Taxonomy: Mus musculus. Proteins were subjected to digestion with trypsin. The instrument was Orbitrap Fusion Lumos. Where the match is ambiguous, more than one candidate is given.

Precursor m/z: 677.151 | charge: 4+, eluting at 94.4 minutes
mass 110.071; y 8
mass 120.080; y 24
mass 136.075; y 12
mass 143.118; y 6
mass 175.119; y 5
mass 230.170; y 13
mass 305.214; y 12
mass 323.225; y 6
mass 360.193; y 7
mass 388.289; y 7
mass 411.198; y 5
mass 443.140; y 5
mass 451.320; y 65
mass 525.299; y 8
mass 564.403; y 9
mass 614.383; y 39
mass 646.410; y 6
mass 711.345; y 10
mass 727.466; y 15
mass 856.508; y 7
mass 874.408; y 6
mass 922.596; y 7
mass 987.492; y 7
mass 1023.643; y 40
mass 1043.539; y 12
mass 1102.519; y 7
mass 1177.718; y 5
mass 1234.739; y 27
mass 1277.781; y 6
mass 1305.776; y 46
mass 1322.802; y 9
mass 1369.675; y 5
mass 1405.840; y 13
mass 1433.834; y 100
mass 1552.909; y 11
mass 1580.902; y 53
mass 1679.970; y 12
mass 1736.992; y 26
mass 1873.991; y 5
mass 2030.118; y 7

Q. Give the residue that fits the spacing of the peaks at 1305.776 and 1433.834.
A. Difference 128.058, in line with glutamine (Q) (residue mass 128.059).

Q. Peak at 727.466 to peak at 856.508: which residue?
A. Here the gap is 129.042, a match for glutamate (E) with its residue mass of 129.043.

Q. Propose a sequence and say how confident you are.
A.
1) (tmtpro)-K(tmtpro)GQTPGGAQFVGLELYK(tmtpro) 99%

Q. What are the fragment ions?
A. 451.320 = y1; 614.383 = y2; 727.466 = y3; 856.508 = y4; 922.596 = b3; 1023.643 = b4; 1177.718 = b6; 1234.739 = b7; 1305.776 = b8; 1433.834 = b9; 1580.902 = b10; 1679.970 = b11; 1736.992 = b12; 1277.781 = a8; 1405.840 = a9; 1552.909 = a10; 411.198 = int(PGGAQ); 120.080 = imm. F; 136.075 = imm. Y; 305.214 = tag ion

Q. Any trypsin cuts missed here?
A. Count: 1. Location: after K1.

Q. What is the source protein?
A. Cullin-1 (Cul1, Q9WTX6), residues 74 to 90.

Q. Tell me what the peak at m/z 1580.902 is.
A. That peak, m/z 1580.902, is b10: the first 10 residues (KGQTPGGAQF), charge 1+.